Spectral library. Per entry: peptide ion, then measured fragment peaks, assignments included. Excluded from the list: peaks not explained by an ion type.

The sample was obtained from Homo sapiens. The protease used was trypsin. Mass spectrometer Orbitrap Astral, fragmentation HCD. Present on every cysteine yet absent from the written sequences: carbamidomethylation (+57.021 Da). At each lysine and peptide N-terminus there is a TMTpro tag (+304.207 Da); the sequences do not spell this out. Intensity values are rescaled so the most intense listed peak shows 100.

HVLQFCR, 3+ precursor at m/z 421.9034
[
x=110.071 y=32 = Imm-H
x=120.080 y=82 = Imm-F
x=175.119 y=52 = y1
x=221.640 y=29 = b1++
x=242.149 y=9 = internal LQ
x=305.214 y=25 = whole tag
x=318.121 y=9 = y2-NH3
x=335.148 y=9 = y2
x=414.278 y=23 = a1
x=442.273 y=100 = b1
x=465.191 y=7 = y3-NH3
x=482.219 y=22 = y3
x=536.294 y=15 = b6-H2O++
x=541.343 y=19 = b2
x=593.247 y=8 = y4-NH3
x=610.276 y=40 = y4
x=723.359 y=40 = y5
x=822.429 y=10 = y6
]
Estimated probability: 0.99

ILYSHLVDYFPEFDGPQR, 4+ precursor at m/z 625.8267
[
x=110.071 y=56 = Imm-H
x=120.080 y=100 = Imm-F
x=136.075 y=20 = Imm-Y
x=175.118 y=13 = y1
x=199.107 y=20 = internal PE-CO
x=227.102 y=18 = internal PE
x=383.203 y=4 = y3-NH3
x=400.229 y=6 = y3
x=418.300 y=7 = b1
x=440.224 y=10 = y4-NH3
x=450.766 y=29 = b5-H2O++
x=457.251 y=85 = y4
x=459.771 y=73 = b5++
x=464.216 y=3 = y8-H2O++
x=465.244 y=6 = internal HLVD
x=473.225 y=12 = y8++
x=489.198 y=3 = internal PEFD
x=507.308 y=3 = b6-H2O++
x=516.312 y=51 = b6++
x=531.383 y=8 = b2
x=565.847 y=25 = b7++
x=572.278 y=27 = y5
x=623.360 y=98 = b8++
x=694.444 y=15 = b3
x=704.892 y=8 = b9++
x=705.394 y=12 = b9++ isotope
x=719.346 y=28 = y6
x=763.465 y=10 = b4-H2O
x=778.425 y=7 = b10++
x=778.930 y=8 = b10++ isotope
x=781.477 y=39 = b4
x=830.377 y=5 = y7-H2O
x=848.387 y=14 = y7
x=918.540 y=5 = b5
x=945.439 y=27 = y8
]
Estimated probability: 0.99

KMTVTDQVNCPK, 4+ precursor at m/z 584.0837
[
x=274.690 y=19 = y2++
x=305.213 y=7 = whole tag
x=451.323 y=20 = y1
x=476.300 y=13 = b3-H2O++
x=485.302 y=20 = b3++
x=534.840 y=41 = b4++
x=548.372 y=100 = y2
x=642.874 y=39 = b6++
x=697.903 y=9 = b7-H2O++
x=706.906 y=42 = b7++
x=756.447 y=14 = b8++
x=813.460 y=24 = b9++
]
Estimated probability: 0.99

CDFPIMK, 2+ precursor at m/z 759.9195
[
x=305.213 y=24 = whole tag
x=437.249 y=8 = a1
x=451.322 y=30 = y1
x=465.244 y=8 = b1
x=580.273 y=100 = b2
x=582.361 y=21 = y2
x=699.344 y=19 = a3
x=727.338 y=44 = b3
x=792.496 y=52 = y4
x=824.395 y=13 = b4
x=909.483 y=8 = a5
x=937.474 y=20 = b5
x=939.569 y=17 = y5
x=1068.516 y=6 = b6
]
Estimated probability: 0.99